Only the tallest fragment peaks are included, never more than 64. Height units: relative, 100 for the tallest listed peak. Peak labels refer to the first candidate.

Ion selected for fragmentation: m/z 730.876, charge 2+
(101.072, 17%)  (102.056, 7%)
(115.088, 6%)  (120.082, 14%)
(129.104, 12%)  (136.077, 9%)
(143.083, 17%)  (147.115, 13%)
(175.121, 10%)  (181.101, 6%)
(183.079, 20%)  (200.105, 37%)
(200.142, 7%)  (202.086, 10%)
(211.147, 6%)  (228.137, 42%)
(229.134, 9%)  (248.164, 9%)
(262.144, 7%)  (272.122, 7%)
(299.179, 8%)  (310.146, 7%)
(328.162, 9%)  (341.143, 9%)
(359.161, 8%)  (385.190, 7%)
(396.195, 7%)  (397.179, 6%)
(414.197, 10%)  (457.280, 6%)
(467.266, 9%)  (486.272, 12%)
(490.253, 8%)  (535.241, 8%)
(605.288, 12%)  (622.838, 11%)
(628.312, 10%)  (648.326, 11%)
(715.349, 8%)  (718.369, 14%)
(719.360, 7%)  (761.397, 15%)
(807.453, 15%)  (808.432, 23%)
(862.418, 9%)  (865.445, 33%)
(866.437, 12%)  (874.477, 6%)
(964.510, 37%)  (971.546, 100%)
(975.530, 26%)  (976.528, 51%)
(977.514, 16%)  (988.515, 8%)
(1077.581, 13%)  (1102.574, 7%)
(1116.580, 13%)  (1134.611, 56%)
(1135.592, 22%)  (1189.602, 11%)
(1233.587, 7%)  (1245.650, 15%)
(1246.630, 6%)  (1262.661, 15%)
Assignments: y1+ (175.12); y5+ (648.33); y6+ (761.40); y7+ (874.48); y8+ (971.55); y8++ (486.27); y9+ (1102.57); y10+ (1189.60); b2+ (143.08); b3+ (272.12); b4+ (359.16); b4-H2O+ (341.14); a2+ (115.09); immonium E (102.06)
Hits:
* AAESMPLLLEC[Carbamidomethyl]AR - 0.99
Bonds covered: 8 of 12 | Protein match: Importin-5 (IPO5, O00410) | Organism: Homo sapiens | Observed mass: 1459.737 Da | Order taken from the database: L9-A12

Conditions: Species: Homo sapiens. Sample details: strain: HK-2; material: cells; treatment: sodium oxalate. Enzyme used for proteolysis: trypsin. Acquisition: HCD on Q Exactive.